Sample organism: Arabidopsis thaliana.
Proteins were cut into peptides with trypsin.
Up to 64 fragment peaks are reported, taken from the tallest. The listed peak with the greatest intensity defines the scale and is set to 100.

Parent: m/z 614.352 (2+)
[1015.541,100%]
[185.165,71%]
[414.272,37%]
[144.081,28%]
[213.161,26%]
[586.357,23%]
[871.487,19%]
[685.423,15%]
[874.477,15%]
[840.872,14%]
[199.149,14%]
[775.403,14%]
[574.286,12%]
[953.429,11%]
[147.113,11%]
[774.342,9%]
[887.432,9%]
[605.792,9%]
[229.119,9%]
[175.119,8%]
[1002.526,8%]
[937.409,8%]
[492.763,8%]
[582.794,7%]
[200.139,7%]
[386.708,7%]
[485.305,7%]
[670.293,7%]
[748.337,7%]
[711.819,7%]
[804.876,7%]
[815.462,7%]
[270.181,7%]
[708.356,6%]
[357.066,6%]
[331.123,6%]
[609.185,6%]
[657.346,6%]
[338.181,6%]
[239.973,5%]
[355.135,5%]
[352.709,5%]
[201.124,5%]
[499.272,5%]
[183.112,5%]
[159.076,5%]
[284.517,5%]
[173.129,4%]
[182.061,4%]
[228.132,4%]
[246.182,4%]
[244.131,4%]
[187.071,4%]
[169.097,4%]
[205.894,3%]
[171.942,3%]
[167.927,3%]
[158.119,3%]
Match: LVGSGEVTAPAVK
P(correct): 0.99
Mods: none
Matched intensity: 56%
Residues whose order the peaks leave open: L1-V2, G5-E6, P10-A11
Peak assignments: 147.11 is y1 | 246.18 is y2 | 414.27 is y4 | 485.31 is y5 | 586.36 is y6 | 685.42 is y7 | 871.49 is y9 | 1015.54 is y11 | 213.16 is b2 | 270.18 is b3 | 499.27 is y11-H2O++ | 185.17 is a2 | 159.08 is internal GE-CO | 169.10 is internal AP | 173.13 is internal VT-CO | 183.11 is internal VT-H2O | 187.07 is internal GE | 201.12 is internal VT | 229.12 is internal EV | 244.13 is internal VGS | 331.12 is internal GSGE